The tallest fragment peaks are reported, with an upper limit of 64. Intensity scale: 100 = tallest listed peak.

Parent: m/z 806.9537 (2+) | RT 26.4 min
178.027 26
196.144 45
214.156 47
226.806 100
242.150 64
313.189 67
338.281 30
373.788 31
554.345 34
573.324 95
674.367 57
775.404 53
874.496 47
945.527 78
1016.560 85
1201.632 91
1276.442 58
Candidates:
- QLAVNAAAVTTPESLK, 99%
PTMs: none; Elemental formula: C70H121N19O24; Precursor mass error: +6.0 ppm; Explained intensity: 63%; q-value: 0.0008; Neutral mass: 1611.893 Da; Residues whose order the peaks leave open: Q1-L2, N5-A6, V9-T10, P12-K16
Fragment annotation: a(2) (214.16), b(2) (242.15), b(3) (313.19), y(5) (573.32), y(6) (674.37), y(8) (874.50), y(9) (945.53), y(10) (1016.56), y(12) (1201.63)

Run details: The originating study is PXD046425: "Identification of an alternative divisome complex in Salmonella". Sample from Salmonella enterica subsp. enterica serovar Typhimurium str. SL1344. Experimental condition: strain: SL1344; material: membrane protein pull-down; genotype: deletion of PBP3SAL; medium: LB pH 4.6; time: mid-exponential phase; extract: NP-40 solubilised membrane proteins. Peptides were produced with trypsin as the protease. Instrument of acquisition: Orbitrap Exploris 240.